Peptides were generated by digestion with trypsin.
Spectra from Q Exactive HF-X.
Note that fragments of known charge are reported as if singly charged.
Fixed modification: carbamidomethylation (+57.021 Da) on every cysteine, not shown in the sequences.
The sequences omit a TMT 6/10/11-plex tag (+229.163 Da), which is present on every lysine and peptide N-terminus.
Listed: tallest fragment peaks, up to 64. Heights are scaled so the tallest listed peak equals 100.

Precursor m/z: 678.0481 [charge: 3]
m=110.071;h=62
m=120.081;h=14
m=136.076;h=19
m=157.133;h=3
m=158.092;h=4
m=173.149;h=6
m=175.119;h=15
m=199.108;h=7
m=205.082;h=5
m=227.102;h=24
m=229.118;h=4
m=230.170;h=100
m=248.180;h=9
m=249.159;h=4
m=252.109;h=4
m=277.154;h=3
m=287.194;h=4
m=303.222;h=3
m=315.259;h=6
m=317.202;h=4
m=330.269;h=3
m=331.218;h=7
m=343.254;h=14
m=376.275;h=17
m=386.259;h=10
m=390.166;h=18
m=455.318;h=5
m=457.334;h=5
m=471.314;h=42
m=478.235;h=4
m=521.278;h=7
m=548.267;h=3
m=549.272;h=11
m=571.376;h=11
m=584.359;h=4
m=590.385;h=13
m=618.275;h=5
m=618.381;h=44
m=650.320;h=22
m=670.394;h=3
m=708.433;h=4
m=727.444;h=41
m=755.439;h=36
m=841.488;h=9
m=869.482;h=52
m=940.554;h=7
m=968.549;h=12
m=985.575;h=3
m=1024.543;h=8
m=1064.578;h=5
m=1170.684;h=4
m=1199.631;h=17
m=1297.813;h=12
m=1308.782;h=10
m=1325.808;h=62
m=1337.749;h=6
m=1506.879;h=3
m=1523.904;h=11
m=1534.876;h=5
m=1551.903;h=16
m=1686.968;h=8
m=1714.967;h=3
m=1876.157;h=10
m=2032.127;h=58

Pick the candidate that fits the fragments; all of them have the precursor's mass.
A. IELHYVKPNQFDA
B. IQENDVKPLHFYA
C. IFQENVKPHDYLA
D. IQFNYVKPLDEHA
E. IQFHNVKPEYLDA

E fits best. b and y ion matches: 2 for A, 3 for B, 3 for C, 3 for D and 11 for E.

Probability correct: 99%
Assignments:
ion	m/z
Imm-H	110.071
Imm-F	120.081
Imm-Y	136.076
int. PE-CO	199.108
y2	205.082
int. PE	227.102
int. LD	229.118
whole tag	230.170
int. YL-CO	249.159
int. HN	252.109
int. YL	277.154
a1	315.259
b1	343.254
int. PEY	390.166
int. KP	455.318
int. VK	457.334
b2	471.314
y11³⁺	521.278
int. NVK	571.376
int. KPE	584.359
a3	590.385
int. PEYLD	618.275
b3	618.381
int. HNVK	708.433
a4	727.444
b4	755.439
a5	841.488
b5	869.482
a6	940.554
b6	968.549
y7	1064.578
a7	1297.813
b7-NH3	1308.782
b7	1325.808
a9	1523.904
b9-NH3	1534.876
b9	1551.903
a10	1686.968
b10	1714.967
precursor	2032.127